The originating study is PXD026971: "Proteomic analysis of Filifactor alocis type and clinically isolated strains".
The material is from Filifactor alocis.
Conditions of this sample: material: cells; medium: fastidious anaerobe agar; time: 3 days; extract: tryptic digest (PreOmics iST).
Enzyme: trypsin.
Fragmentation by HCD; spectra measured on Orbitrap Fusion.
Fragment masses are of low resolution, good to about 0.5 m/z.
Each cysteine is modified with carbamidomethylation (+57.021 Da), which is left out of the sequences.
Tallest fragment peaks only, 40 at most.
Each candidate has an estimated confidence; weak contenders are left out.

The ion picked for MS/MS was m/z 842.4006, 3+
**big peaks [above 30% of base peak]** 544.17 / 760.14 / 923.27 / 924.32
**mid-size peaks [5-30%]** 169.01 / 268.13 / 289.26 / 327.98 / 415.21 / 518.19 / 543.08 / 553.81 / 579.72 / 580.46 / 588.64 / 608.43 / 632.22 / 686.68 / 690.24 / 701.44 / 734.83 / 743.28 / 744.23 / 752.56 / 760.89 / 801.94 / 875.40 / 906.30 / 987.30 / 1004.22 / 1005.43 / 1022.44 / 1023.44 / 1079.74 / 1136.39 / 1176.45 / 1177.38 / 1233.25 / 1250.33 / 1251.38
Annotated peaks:
289.26  y2
518.19  y4
632.22  y5
760.14  y6
923.27  y7
1022.44  y8
1136.39  y9
1250.33  y10
268.13  b3
415.21  b4
543.08  b5
690.24  b6
875.40  b8
1176.45  b11
588.64  b11++
801.94  b15++
906.30  y7-NH3
987.30  b9-NH3
579.72  b11-H2O++
169.01  a2
743.28  y6-NH3 or b14-H2O++
752.56  b14++ or y13-H2O++
924.32  y7 isotope
1023.44  y8 isotope
1177.38  b11 isotope
1251.38  y10 isotope
Rank 1: PVAFQFNAETAVNNVYQNNDNR
Confidence: 99%
PTMs: none; Elemental formula: C109H161N33O37; Theoretical neutral mass: 2524.1731 Da; Mass error: +2.7 ppm; From protein: Amidinotransferase family protein (HMPREF0389_00349, D6GRZ3); Observed mass: 2524.180 Da